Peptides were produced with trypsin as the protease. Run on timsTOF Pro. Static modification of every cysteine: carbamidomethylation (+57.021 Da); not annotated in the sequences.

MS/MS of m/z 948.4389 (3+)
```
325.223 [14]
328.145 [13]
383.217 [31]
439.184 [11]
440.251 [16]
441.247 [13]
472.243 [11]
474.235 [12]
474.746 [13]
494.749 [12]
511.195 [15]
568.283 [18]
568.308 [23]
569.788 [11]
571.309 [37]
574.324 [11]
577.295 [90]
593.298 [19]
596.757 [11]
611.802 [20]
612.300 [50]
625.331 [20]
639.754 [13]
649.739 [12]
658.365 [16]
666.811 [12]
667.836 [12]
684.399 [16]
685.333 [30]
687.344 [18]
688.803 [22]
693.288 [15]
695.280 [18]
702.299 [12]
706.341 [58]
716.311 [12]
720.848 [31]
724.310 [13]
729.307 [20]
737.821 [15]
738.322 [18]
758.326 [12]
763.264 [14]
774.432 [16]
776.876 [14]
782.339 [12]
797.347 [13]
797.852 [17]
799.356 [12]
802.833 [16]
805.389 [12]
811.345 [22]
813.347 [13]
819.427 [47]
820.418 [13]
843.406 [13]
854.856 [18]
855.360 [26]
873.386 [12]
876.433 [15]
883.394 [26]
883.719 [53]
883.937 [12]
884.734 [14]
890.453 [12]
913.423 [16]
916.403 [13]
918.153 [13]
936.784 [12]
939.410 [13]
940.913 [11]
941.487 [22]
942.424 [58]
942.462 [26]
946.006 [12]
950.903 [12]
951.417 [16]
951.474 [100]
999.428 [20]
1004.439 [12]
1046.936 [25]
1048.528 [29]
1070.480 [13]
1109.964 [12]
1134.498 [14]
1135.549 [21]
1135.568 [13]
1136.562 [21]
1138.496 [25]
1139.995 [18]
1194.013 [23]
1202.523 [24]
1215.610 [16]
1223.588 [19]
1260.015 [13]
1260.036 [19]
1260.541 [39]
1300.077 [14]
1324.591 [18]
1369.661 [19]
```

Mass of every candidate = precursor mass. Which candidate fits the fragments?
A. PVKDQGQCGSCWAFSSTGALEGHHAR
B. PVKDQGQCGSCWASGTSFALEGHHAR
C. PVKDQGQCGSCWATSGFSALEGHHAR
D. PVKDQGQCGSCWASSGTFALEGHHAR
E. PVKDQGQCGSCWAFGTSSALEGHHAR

PVKDQGQCGSCWAFSSTGALEGHHAR, listed as A. The counts of b and y ions that match are 26 for A, 19 for B, 19 for C, 20 for D and 21 for E.

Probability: 99%
Fragment assignments:
577.295  y5
706.341  y6
942.424  precursor-H2O 3+
819.427  y7
1260.541  y23 2+ iso1
383.217  y3
720.848  y14 2+
685.333  y13 2+
1048.528  y10
855.360  b15 2+ iso1
1138.496  y21 2+
1202.523  y22 2+
1194.013  y22-NH3 2+
568.308  b5
811.345  b14 2+
625.331  b6
729.307  b13-NH3 2+
611.802  y12 2+
1260.036  y23 2+
1369.661  y13
568.283  y11 2+
738.322  b13 2+ iso1
854.856  b15 2+
802.833  b14-NH3 2+
440.251  b4
913.423  b8
737.821  b13 2+
693.288  b12-H2O 2+
325.223  b3
1135.568  y11
702.299  b12 2+
474.235  y9 2+
1004.439  b19-NH3 2+
805.389  y15-NH3 2+
890.453  y8
1109.964  y20 2+